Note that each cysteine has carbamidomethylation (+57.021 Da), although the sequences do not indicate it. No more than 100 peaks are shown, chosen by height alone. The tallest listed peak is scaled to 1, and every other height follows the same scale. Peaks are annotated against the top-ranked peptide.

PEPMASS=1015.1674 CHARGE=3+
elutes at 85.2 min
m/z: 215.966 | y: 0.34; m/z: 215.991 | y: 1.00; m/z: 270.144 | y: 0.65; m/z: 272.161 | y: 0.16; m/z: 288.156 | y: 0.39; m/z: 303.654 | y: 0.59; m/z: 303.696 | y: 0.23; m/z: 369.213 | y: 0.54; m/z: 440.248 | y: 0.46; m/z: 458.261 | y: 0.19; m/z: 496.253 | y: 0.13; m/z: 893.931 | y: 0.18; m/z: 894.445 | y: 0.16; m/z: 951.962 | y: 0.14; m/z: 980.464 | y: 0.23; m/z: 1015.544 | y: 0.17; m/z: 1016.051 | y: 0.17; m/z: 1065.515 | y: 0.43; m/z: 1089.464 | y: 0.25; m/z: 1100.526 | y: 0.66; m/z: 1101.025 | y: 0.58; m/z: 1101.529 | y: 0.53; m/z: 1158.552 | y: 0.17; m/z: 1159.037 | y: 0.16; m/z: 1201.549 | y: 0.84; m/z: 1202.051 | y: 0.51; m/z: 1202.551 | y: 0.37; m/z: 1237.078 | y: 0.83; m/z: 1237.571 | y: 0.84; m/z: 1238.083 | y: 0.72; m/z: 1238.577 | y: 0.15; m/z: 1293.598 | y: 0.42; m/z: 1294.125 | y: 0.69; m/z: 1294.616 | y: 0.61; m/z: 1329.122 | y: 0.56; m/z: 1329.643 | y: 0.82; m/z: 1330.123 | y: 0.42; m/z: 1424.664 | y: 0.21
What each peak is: 496.253 = y4; 1201.549 = y10; 893.931 = y15++; 1100.526 = y20++; 1237.078 = y23++; 1293.598 = y24++; 1329.122 = y25++; 288.156 = b3; 458.261 = b5; 270.144 = b3-H2O; 369.213 = b4-H2O; 440.248 = b5-H2O; 1159.037 = b23-H2O++; 272.161 = internal TVA; 1101.025 = y20++ M+1; 1101.529 = y20++ M+2; 1202.551 = y10 M+1; 1237.571 = y23++ M+1; 1238.083 = y23++ M+2; 1238.577 = y23++ M+3
Potential peptides:
1) SVTVAIASDAGIGDRLNMAYQNSNVTYGR (prob. 0.90)
PTMs: none
Formula: C128H207N39O45S
Calculated monoisotopic mass: 3042.4829 Da
Error: -0.8 ppm
Explained intensity: 57%
Backbone bonds with an ion: 8 of 28
Taxon: Streptococcus mutans
Precursor neutral mass: 3042.480 Da

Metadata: Biological source: Streptococcus mutans serotype C. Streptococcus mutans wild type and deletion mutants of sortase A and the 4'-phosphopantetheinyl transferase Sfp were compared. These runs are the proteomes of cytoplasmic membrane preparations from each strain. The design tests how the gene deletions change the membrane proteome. Experimental condition: material: cytoplasmic membrane; medium: Terleckyj defined medium; genotype: wild type. Digestion was done with trypsin. Recorded on Q Exactive HF.